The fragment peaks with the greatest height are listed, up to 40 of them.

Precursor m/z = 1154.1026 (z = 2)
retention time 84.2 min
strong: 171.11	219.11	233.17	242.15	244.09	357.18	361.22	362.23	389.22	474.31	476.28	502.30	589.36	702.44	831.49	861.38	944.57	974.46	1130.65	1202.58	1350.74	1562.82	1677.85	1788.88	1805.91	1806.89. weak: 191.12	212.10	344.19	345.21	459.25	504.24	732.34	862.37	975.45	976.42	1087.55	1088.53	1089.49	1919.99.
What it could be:
#1 GLAFIQDPDGYWIEILNPNK[Label:2H(4)] (99%)
PTMs: a SILAC label on K20; Molecular formula: C108H155[2H]4N25O31; Theoretical neutral mass: 2306.1885 Da; Precursor mass error: +0.9 ppm; Matched intensity: 82%; Bonds covered: 14 of 19; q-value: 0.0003; Observed mass: 2306.191 Da; Order not shown by the fragments: G1-L2, P8-D9, G10-Y11, P18-K20
Assigned peaks:
362.23: y3
476.28: y4
589.36: y5
702.44: y6
831.49: y7
944.57: y8
1130.65: y9
1350.74: y11
1562.82: y13
1677.85: y14
1805.91: y15
171.11: b2
242.15: b3
389.22: b4
502.30: b5
345.21: y3-NH3
459.25: y4-NH3
1788.88: y15-NH3
361.22: a4
474.31: a5
191.12: AF-CO internal
212.10: NP internal
219.11: AF internal
244.09: QD internal
357.18: IQD internal
504.24: FIQD internal
732.34: PDGYWI internal

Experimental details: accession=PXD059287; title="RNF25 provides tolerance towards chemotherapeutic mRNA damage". Sample: Homo sapiens. Conditions of this sample: strain: HAP1; material: cells; dose: 5 µM; time: 4 hours; extract: diGly (ubiquitin remnant) peptide enrichment. Digest: trypsin. Peptides were fragmented with HCD and the spectra were recorded on Q Exactive Plus.